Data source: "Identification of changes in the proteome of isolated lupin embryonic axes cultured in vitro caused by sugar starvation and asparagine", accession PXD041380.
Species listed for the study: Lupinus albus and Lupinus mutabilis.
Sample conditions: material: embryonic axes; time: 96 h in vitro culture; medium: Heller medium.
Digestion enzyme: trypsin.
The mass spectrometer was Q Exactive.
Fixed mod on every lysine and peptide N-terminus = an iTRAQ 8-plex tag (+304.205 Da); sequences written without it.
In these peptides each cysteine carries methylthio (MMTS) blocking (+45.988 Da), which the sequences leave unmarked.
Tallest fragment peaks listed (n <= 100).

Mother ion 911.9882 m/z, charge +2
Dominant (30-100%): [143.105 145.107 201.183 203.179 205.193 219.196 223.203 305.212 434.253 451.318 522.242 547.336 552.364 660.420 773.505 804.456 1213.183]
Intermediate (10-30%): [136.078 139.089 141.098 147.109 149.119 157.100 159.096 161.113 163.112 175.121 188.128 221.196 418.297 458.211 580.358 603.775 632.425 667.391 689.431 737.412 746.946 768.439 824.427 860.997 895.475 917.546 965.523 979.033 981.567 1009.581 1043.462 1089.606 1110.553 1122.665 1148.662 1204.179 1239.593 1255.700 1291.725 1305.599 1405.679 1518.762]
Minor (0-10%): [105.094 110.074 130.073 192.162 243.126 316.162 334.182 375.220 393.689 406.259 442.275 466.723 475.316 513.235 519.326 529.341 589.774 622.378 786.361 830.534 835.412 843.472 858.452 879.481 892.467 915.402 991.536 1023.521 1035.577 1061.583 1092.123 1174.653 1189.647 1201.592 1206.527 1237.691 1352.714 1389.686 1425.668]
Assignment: IGFDLDYDEK
Est. probability: 90%
Modified residues: only the fixed ones
Chemical formula: C69[13C]14H127N17[15N]2O26
Precursor mass error: +0.5 ppm
Matched intensity: 11%
Bonds covered: 7 of 9
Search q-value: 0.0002
What each peak is: y_1+ at 451.318; cleaved tag at 305.212; b_1+ at 418.297; Y immonium at 136.078; y_2+ at 580.358; b_4+ at 737.412; y_9+ at 1405.679; b_6+ at 965.523; y_4+ at 858.452; b_2+ at 475.316; y_7+ at 1201.592; b_3+ at 622.378